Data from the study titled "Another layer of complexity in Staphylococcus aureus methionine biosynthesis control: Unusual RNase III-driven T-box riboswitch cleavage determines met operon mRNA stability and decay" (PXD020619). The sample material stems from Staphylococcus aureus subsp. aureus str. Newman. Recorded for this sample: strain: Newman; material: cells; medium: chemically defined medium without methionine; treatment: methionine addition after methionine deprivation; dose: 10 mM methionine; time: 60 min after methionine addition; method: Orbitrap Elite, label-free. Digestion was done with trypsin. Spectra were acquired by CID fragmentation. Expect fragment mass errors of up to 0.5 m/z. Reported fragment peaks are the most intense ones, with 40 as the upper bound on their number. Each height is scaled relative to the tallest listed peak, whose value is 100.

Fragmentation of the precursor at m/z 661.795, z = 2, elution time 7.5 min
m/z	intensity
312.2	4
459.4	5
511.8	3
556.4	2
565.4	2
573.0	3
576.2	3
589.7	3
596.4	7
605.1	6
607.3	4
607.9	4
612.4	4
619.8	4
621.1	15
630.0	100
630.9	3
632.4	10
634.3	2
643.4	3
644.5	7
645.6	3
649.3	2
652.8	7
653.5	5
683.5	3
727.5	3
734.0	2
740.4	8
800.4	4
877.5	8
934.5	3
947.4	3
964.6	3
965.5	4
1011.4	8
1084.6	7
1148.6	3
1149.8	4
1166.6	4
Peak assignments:
y_2 +HR	312.2
y_3 +F	459.4
y_4 +H	596.4
y_5 +S	683.5
y_6 +G	740.4
y_7 +H	877.5
y_8 +S	964.6
y_9²⁺ +M[+15.9949]	556.4
b_7	727.5
b_9 +HF	1011.4
b_10 +H	1148.6
y_8-NH3	947.4
b_5-H2O	565.4
Peptide candidates:
#1 [+57.0215]-GPM[+15.9949]SHGSHFHR	85%
Monoisotopic mass: 1321.5734 Da; Share of listed intensity explained: 21%; Precursor neutral mass: 1321.575 Da; Residues the ladder does not order: G1-P2